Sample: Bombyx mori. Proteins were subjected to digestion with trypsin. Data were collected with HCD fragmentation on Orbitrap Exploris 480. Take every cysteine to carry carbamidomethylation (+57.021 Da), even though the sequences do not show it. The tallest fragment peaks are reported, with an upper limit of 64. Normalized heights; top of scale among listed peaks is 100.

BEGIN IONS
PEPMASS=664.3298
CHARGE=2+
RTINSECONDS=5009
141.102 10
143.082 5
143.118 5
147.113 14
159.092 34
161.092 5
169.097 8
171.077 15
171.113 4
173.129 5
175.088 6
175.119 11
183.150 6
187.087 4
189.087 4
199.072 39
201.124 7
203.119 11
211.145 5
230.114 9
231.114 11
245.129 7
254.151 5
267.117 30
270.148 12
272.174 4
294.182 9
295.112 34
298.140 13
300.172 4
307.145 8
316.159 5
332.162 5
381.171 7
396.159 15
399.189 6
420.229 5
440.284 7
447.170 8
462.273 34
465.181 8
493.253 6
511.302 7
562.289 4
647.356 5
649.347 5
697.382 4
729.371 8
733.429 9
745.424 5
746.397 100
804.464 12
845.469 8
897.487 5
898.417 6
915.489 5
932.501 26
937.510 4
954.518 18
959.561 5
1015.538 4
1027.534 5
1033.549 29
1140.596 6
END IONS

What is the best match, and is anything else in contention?
M[Oxidation]FTSVPGVFGNR
ID confidence: confident, 99%

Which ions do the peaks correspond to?
y1 175.119 | b2-CH4SO 231.114 | internal-VPG 254.151 | a2 267.117 | b2 295.112 | b3-CH4SO 332.162 | b3 396.159 | b4-H2O 465.181 | y4 493.253 | y6 649.347 | y7-NH3 729.371 | y7 746.397 | y8 845.469 | y9 932.501 | y10-H2O 1015.538 | y10 1033.549

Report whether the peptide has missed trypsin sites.
No missed sites.

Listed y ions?
y1, y4, y6, y7, y8, y9 and y10.

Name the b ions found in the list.
b2 and b3.

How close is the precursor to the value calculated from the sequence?
That is an error of +4.5 ppm, since the calculated m/z is 664.3268.